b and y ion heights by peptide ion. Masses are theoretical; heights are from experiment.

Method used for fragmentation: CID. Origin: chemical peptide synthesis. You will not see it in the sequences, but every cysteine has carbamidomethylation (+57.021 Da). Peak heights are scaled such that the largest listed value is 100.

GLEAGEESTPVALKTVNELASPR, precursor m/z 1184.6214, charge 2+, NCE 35
[359.204, 1%] y3, [371.193, 1%] b4
[428.214, 1%] b5, [430.241, 3%] y4
[543.325, 8%] y5, [557.257, 2%] b6
[614.356, 1%] y11++, [672.367, 6%] y6
[686.299, 2%] b7, [691.862, 3%] b14++
[699.409, 2%] y13++, [742.386, 2%] b15++
[747.936, 2%] y14++, [773.331, 2%] b8
[786.410, 13%] y7, [798.459, 4%] y15++
[841.975, 2%] y16++, [874.379, 6%] b9
[885.479, 15%] y8, [906.497, 11%] y17++
[971.018, 4%] y18++, [971.432, 4%] b10
[986.527, 34%] y9, [999.529, 12%] y19++
[1005.523, 2%] b20++, [1035.047, 42%] y20++
[1049.039, 10%] b21++, [1070.500, 4%] b11
[1097.566, 12%] b22++, [1099.569, 5%] y21++
[1114.621, 34%] y10, [1141.537, 11%] b12
[1156.111, 26%] y22++, [1227.706, 24%] y11
[1254.621, 4%] b13, [1298.743, 24%] y12
[1382.716, 4%] b14, [1397.811, 3%] y13
[1483.764, 3%] b15, [1494.864, 100%] y14
[1582.832, 4%] b16, [1595.911, 10%] y15
[1682.944, 12%] y16, [1696.875, 2%] b17
[1811.986, 4%] y17, [1825.918, 2%] b18
[1939.002, 2%] b19, [1941.029, 2%] y18
[1998.050, 2%] y19

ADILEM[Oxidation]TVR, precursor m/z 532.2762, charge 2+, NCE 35
[175.119, 15%] y1, [187.071, 7%] b2
[274.187, 12%] y2, [300.155, 48%] b3
[326.160, 1%] y5++, [375.235, 13%] y3
[382.702, 12%] y6++, [413.239, 31%] b4
[439.244, 76%] y7++, [496.758, 10%] y8++
[522.270, 59%] y4, [542.282, 10%] b5
[651.313, 100%] y5, [689.317, 7%] b6
[764.397, 75%] y6, [790.365, 10%] b7
[877.481, 9%] y7, [889.434, 21%] b8
[992.508, 1%] y8

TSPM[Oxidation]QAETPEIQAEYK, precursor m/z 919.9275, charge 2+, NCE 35
[286.140, 1%] b3, [310.176, 1%] y2
[433.175, 1%] b4, [439.219, 1%] y3
[489.251, 1%] y8++, [510.256, 2%] y4
[561.234, 1%] b5, [604.296, 1%] y10++
[632.271, 2%] b6, [638.314, 4%] y5
[703.844, 1%] y12++, [751.398, 2%] y6
[761.313, 3%] b7, [777.361, 1%] y13++
[825.888, 100%] y14++, [862.361, 5%] b8
[869.404, 1%] y15++, [880.441, 2%] y7
[959.414, 1%] b9, [977.494, 25%] y8
[1078.542, 16%] y9, [1088.456, 1%] b10
[1201.541, 2%] b11, [1207.584, 12%] y10
[1278.621, 7%] y11, [1329.599, 1%] b12
[1400.636, 1%] b13, [1406.680, 3%] y12
[1529.679, 2%] b14, [1553.715, 1%] y13
[1650.768, 1%] y14, [1692.742, 1%] b15